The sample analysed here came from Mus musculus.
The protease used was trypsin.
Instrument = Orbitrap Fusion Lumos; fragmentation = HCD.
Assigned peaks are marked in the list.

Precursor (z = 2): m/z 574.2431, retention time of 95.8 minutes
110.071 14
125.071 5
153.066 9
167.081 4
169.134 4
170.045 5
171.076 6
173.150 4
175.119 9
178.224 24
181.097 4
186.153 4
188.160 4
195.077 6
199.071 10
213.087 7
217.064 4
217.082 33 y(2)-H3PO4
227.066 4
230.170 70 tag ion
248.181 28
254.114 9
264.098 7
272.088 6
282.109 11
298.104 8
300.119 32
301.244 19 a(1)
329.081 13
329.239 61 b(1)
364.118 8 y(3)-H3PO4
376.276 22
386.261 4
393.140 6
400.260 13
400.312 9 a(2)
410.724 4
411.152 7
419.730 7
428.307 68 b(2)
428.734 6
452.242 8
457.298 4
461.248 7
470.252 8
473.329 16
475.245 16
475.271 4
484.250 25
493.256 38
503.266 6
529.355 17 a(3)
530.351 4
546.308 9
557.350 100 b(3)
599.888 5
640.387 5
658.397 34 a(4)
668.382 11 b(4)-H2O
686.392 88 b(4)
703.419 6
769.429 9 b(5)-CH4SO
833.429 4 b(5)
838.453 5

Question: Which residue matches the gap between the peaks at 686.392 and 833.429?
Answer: Subtraction gives 147.037, which matches the residue mass of methionine (M) with oxidation (147.035).

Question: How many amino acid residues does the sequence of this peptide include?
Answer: The peptide is 7 residues long.

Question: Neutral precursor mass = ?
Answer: Neutral mass: 1146.472 Da; formula: (m/z − 1.00728) × 2.

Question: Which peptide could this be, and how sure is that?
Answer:
- [+229.1629]-VVEEM[+15.9949]S[+79.9663]E, very strong

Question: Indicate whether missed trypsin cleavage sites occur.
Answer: No missed cleavages.

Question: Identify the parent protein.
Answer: H/ACA ribonucleoprotein complex subunit DKC1 (Dkc1, Q9ESX5), residues 503 to 509.

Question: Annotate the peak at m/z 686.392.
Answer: The ion at m/z 686.392 is b(4), corresponding to the first 4 residues (VVEE), charge 1+.

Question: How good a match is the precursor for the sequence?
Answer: The calculated m/z equals 574.2432; accordingly, the error equals -0.2 ppm.